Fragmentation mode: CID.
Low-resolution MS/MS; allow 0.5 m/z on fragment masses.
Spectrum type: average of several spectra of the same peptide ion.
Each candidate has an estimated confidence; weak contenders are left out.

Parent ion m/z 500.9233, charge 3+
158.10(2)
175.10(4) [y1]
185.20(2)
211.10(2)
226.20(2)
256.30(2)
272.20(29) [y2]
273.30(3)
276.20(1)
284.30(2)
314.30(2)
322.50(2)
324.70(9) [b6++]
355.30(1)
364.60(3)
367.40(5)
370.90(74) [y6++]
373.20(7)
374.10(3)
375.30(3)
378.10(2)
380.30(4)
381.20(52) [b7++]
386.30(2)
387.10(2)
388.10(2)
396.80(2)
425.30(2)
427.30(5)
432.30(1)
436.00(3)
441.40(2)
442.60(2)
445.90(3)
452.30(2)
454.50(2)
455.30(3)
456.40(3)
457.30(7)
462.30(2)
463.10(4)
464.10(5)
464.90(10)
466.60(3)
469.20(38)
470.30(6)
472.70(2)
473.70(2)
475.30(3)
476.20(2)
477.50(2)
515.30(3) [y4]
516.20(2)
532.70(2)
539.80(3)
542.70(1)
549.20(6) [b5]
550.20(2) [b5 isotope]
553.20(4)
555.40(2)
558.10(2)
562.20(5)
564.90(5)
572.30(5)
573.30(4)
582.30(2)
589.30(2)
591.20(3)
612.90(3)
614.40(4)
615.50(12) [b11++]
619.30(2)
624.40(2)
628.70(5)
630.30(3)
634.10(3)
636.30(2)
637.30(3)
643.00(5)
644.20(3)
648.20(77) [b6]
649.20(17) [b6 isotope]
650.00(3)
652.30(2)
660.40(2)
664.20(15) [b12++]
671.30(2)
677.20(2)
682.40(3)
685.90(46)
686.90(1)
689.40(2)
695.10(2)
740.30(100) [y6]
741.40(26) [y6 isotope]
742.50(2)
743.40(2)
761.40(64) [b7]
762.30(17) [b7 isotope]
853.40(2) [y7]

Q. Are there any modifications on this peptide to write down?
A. No modification to report.

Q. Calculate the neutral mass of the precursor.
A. First m/z − 1.00728, then × 3: 1499.748 Da.

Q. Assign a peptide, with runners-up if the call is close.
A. HPADQVIPQQDPR 99%